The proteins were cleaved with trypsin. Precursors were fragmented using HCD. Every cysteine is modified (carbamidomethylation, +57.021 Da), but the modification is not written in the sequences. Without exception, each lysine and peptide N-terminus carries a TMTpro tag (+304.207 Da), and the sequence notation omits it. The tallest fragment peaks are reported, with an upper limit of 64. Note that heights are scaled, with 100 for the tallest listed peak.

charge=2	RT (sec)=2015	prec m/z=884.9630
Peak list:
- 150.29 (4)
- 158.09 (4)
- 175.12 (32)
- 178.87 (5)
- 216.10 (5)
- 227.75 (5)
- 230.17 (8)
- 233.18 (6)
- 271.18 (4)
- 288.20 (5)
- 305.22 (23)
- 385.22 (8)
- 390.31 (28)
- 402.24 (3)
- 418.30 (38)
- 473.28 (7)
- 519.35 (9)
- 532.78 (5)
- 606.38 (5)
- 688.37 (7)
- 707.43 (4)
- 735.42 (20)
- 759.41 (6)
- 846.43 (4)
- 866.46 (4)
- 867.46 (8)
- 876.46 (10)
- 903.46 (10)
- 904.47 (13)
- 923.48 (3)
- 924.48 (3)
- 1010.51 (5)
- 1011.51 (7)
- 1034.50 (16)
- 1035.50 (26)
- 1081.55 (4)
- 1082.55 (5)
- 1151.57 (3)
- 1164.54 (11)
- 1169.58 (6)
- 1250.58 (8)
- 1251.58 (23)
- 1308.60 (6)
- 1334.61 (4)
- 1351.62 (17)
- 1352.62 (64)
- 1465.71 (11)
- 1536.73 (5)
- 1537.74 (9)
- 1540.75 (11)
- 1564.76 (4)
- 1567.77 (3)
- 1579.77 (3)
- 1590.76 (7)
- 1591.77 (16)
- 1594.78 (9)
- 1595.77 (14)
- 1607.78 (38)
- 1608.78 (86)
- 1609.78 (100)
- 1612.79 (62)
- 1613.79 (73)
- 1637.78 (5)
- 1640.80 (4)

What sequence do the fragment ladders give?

The neutral mass is 1767.911 Da for the 2+ precursor at m/z 884.9630.

y series, C-terminal end first, starting from the mass of water plus a proton (19.018):
y1 175.12: +156.10 = R
y2 288.20: +113.08 = L/I
y3 402.24: +114.04 = N
y4 473.28: +71.04 = A
y6 688.37: +215.09 = a gap (could be N + T, or Q + S, in either order)
y7 759.41: +71.04 = A
y8 846.43: +87.02 = S
y9 903.46: +57.03 = G
y10 1034.50: +131.04 = M
y12 1250.58: +216.08 = a gap (could be D + T, or E + S, in either order)
y13 1351.62: +101.04 = T
What is left from the last y ion to MH+: 417.30 = L/I with the terminal +304.21

b ladder from the N-terminus, baseline proton = 1.007:
b1 418.30: +417.29 = L/I with the terminal +304.21
b2 519.35: +101.05 = T
b3 606.38: +87.03 = S
b4 735.42: +129.04 = E
b5 866.46: +131.04 = M
b6 923.48: +57.02 = G
b7 1010.51: +87.03 = S
b8 1081.55: +71.04 = A

These steps get as far as LTSEMGSA[gap 215.09]ANLR, leaving the gaps open. L is written for L/I.

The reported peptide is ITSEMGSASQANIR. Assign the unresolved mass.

215.09: SQ, 215.091 by calculation
Its calculated mass is 1767.911 Da, and the precursor gives 1767.911.

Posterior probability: 99%
Peak assignments: 158.09 y1-NH3, 175.12 y1, 216.10 GSA internal, 271.18 y2-NH3, 288.20 y2, 305.22 cleaved tag, 385.22 y3-NH3, 390.31 a1, 402.24 y3, 418.30 b1, 473.28 y4, 519.35 b2, 606.38 b3, 688.37 y6, 707.43 a4, 735.42 b4, 759.41 y7, 846.43 y8, 866.46 b5, 903.46 y9, 923.48 b6, 924.48 b6 M+1, 1010.51 b7, 1011.51 b7 M+1, 1034.50 y10, 1081.55 b8, 1082.55 b8 M+1, 1250.58 y12, 1334.61 y13-NH3, 1351.62 y13